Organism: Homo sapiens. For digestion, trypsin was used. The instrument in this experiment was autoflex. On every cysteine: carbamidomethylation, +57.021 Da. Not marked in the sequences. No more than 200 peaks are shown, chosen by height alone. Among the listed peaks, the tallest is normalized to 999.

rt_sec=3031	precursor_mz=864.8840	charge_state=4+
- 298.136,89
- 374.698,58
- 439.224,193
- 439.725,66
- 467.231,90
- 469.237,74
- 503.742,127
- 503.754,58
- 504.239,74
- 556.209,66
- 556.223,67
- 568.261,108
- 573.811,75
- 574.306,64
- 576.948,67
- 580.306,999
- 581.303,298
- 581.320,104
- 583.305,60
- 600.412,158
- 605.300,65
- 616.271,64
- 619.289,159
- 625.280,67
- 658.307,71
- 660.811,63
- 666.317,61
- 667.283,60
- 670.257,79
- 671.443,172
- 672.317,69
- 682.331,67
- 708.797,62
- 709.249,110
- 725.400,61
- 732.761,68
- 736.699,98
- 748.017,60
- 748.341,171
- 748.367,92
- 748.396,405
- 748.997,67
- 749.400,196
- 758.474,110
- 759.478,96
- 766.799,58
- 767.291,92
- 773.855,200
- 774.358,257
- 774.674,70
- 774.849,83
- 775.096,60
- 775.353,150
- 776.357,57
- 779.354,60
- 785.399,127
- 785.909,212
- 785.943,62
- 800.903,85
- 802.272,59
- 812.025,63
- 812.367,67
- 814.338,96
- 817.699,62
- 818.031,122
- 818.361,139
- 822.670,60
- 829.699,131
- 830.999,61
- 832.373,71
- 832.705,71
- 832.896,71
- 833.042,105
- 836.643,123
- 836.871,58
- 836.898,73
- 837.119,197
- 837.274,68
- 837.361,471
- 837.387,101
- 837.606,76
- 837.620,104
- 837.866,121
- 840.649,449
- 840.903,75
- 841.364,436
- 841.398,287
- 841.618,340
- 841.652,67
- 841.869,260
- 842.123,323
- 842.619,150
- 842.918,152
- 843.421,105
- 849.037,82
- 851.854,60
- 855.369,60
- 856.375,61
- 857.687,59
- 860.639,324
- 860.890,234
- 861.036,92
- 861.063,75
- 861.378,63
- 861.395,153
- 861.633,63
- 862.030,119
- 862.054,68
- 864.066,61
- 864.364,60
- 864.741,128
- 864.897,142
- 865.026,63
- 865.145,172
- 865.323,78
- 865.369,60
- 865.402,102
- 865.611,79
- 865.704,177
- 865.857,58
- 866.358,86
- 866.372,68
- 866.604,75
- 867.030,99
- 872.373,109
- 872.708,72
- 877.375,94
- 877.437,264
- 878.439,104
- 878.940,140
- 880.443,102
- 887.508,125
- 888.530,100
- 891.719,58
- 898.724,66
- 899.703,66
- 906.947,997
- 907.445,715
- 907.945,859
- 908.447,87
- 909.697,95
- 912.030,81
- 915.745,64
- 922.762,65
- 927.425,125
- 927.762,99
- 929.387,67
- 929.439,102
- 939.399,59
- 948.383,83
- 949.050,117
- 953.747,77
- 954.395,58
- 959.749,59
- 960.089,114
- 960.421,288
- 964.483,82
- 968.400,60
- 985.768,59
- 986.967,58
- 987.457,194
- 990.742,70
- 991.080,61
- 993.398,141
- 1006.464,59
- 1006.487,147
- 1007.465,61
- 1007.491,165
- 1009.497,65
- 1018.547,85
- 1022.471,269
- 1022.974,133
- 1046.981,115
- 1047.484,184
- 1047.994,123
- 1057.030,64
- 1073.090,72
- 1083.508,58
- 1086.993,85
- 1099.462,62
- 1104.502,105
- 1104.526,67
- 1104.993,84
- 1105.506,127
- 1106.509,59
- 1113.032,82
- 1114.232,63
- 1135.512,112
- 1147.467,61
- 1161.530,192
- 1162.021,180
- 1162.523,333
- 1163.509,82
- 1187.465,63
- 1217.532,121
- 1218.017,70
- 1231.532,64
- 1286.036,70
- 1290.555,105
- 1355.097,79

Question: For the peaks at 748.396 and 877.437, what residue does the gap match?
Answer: Observed difference: 129.041. Matching residue: glutamate (E). Residue mass: 129.043.

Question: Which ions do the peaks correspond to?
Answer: 600.412 (y6) | 671.443 (y7 +A) | 758.474 (y8 +S) | 887.508 (y9 +E) | 1018.547 (y10 +M) | 573.811 (y12^2 +GA) | 785.399 (y17^2) | 842.918 (y18^2 +D) | 906.947 (y20^2 +GA) | 1046.981 (y22^2 +S(+79.97)L) | 1104.502 (y23^2 +D) | 1161.530 (y24^2 +N) | 774.674 (y24^3) | 817.699 (y25^3 +E) | 1290.555 (y26^2 +E) | 1355.097 (y27^2 +E) | 927.425 (y28^3 +A) | 959.749 (y29^3 +P) | 467.231 (b4) | 580.306 (b5 +L) | 748.396 (b7 +PA) | 374.698 (b7^2) | 877.437 (b8 +E) | 439.224 (b8^2) | 1006.487 (b9 +E) | 503.742 (b9^2) | 1135.512 (b10 +E) | 568.261 (b10^2) | 625.280 (b11^2 +N) | 929.387 (b27^3) | 748.367 (y16-NH3^2) | 1217.532 (y25-NH3^2) | 1231.532 (b11-H2O) | 616.271 (b11-H2O^2) | 773.855 (b14-H3PO4^2) | 814.338 (b14-NH3^2) | 1147.467 (b22-NH3^2) | 860.639 (precursor-NH3^4) | 864.897 (precursor^4) | 298.136 (int(PAE)) | 556.223 (int(PAEEE)) | 439.725 (b8^2 M+1) | 504.239 (b9^2 M+1) | 749.400 (b7 M+1) | 759.478 (y8 M+1) | 774.358 (b14-H3PO4^2 M+1) | 818.031 (y25^3 M+1) | 818.361 (y25^3 M+2) | 843.421 (y18^2 M+1) | 860.890 (precursor-NH3^4 M+1) | 865.145 (precursor^4 M+1) | 865.402 (precursor^4 M+2) | 878.439 (b8 M+1) | 907.445 (y20^2 M+1) | 907.945 (y20^2 M+2) | 908.447 (y20^2 M+3) | 927.762 (y28^3 M+1) | 960.089 (y29^3 M+1) | 960.421 (y29^3 M+2) | 1007.491 (b9 M+1) | 1047.484 (y22^2 M+1) | 1047.994 (y22^2 M+2) | 1162.021 (y24^2 M+1) | 1162.523 (y24^2 M+2)

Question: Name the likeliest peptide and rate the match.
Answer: HTEVLPAEEENDS(+79.97)LGADGTHGAGAMESAAGVLIK (very strong, 99%)

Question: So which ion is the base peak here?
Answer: The peak at m/z 580.306 comes from b5, that is, the first 5 residues (HTEVL), charge 1+.

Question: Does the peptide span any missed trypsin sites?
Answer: The peptide contains none.

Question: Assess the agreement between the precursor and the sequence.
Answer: The calculated value is m/z 864.8961, and the resulting error is -14.0 ppm.

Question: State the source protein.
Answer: Enhancer of mRNA-decapping protein 4 (EDC4, Q6P2E9), residues 474 to 507.